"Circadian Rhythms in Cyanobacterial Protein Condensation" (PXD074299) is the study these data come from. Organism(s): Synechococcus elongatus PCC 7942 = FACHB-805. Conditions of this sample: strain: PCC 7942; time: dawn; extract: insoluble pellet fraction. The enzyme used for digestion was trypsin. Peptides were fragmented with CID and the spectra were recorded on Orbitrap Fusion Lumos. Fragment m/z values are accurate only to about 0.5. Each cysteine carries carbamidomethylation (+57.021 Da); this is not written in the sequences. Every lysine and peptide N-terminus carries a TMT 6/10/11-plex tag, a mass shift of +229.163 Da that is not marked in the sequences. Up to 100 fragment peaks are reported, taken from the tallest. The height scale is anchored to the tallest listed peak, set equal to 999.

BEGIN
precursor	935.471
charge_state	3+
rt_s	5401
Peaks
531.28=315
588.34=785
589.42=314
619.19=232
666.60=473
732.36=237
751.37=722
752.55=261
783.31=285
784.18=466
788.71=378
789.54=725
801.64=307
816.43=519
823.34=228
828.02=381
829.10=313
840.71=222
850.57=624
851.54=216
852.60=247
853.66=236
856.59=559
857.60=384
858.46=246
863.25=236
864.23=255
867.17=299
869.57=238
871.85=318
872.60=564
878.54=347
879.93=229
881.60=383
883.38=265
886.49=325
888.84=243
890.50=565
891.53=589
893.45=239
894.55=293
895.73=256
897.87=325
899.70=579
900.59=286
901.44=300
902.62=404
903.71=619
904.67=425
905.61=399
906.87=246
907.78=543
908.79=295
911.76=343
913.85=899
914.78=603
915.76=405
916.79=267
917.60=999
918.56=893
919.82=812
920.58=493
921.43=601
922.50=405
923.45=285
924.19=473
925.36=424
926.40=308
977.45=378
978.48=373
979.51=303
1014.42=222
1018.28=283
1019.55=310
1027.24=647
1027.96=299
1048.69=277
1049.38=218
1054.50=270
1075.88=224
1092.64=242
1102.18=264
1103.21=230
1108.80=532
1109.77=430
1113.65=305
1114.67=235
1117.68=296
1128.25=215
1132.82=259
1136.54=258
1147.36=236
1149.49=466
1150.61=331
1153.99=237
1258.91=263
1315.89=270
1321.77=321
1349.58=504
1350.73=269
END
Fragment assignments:
531.28: y4
588.34: y5 +G
751.37: y6 +Y
850.57: y7 +V
1092.64: y9 +LE
1149.49: y10 +G
878.54: y16++
891.53: b6
1136.54: b9 +SAS
1315.89: b23++
913.85: y17++ or b16++
589.42: y5 isotope
752.55: y6 isotope
851.54: y7 isotope
1150.61: y10 isotope
Leading candidate: SSWTAQ[Deamidated]SASTLSFAGLEVYGNELR
Match confidence: 80%
Alternative assignments: SSWTAQSASTLSFAGLEVYGNELR picked at isotope +1, probability 5%
Deamidation and a 13C precursor both add about 1 Da.
Source protein: acid phosphatase (Synpcc7942_0787, Q31Q50); Species: Synechococcus elongatus; Measured neutral mass: 2803.391 Da